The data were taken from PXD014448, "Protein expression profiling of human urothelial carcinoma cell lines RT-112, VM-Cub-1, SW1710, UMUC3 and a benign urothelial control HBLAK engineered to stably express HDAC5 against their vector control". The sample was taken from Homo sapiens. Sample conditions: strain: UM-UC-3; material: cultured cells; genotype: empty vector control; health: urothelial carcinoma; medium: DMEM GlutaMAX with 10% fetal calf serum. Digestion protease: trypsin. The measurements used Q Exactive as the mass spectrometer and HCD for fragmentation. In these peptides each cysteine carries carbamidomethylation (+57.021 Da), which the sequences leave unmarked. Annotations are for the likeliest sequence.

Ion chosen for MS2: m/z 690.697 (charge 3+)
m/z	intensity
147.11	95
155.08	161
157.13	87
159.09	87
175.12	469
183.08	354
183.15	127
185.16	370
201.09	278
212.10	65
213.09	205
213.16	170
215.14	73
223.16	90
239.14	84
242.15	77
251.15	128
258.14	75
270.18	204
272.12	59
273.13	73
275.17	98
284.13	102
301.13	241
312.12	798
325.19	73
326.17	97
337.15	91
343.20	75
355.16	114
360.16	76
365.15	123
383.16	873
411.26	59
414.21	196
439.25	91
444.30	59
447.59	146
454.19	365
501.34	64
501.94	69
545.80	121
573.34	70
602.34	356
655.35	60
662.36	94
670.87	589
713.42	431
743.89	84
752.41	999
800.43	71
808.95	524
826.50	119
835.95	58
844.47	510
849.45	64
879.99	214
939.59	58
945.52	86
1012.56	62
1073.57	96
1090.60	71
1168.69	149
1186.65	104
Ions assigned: 175.12: y1+ | 444.30: y3+ | 573.34: y4+ | 849.45: y6+ | 1090.60: y8+ | 545.80: y8++ | 602.34: y9++ | 670.87: y10++ | 752.41: y11++ | 808.95: y12++ | 844.47: y13++ | 879.99: y14++ | 201.09: b2+ | 312.12: b3+ | 383.16: b4+ | 454.19: b5+ | 945.52: y7-NH3+ | 1073.57: y8-NH3+ | 1186.65: y9-NH3+ | 662.36: y10-NH3++ | 743.89: y11-NH3++ | 800.43: y12-NH3++ | 835.95: y13-NH3++ | 183.08: b2-H2O+ | 365.15: b4-H2O+ | 355.16: a4+ | 223.16: internal HL-CO | 242.15: internal LQ | 251.15: internal HL | 273.13: internal YH-CO | 301.13: internal YH | 414.21: internal IYH
Top candidate: EAE[-18.0106]AAIYHLQLFEELRR (0.85)
Theoretical neutral mass: 2069.0694 Da
Share of listed intensity explained: 69%
Cleavages seen: 12 of 16
Protein's organism: Homo sapiens
Residues whose order the peaks leave open: E1-A2, Q10-L11, F12-E13, L15-R16